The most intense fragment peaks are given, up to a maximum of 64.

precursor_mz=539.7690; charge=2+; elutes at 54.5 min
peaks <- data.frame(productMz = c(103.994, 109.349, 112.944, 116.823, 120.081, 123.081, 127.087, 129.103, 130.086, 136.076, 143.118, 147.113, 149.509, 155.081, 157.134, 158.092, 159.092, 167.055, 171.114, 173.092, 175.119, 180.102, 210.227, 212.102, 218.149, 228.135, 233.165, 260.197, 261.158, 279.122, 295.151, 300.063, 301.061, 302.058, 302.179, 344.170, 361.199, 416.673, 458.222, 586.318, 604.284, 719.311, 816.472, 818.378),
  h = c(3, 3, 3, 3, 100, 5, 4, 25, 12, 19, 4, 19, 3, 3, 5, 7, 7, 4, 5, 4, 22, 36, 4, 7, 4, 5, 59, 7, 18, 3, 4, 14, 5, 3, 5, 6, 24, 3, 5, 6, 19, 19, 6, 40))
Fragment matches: 175.119 (y1 +R); 361.199 (y2 +W); 604.284 (y4 +NE); 719.311 (y5 +D); 818.378 (y6 +V); 261.158 (b2 +FI); 158.092 (y1-17); 344.170 (y2-17); 233.165 (a2); 120.081 (imm(F)); 159.092 (imm(W))
Plausible peptides: {"FIVDNEWR": "high, 99%"}
Chemical formula: C50H71N13O14
Calculated monoisotopic mass: 1077.5243 Da
Bonds covered: 5 of 7
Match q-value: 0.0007

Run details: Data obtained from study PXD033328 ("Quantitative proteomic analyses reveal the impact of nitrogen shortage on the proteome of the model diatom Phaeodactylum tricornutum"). The sample analysed here came from Phaeodactylum tricornutum. The study provides a reference proteome of the model diatom Phaeodactylum tricornutum under nitrogen shortage. Cells were grown for 7 days in triplicate flasks in nitrogen-rich (10N10P) or nitrate-free (00N10P) artificial seawater medium, and proteomes were compared by label-free quantitative proteomics. Conditions of this sample: strain: Pt1 CCMP2561; material: cells; time: 7 days. Enzymatic digestion was performed using trypsin. Mass spectrometer: Q Exactive HF. Fragmentation method: HCD.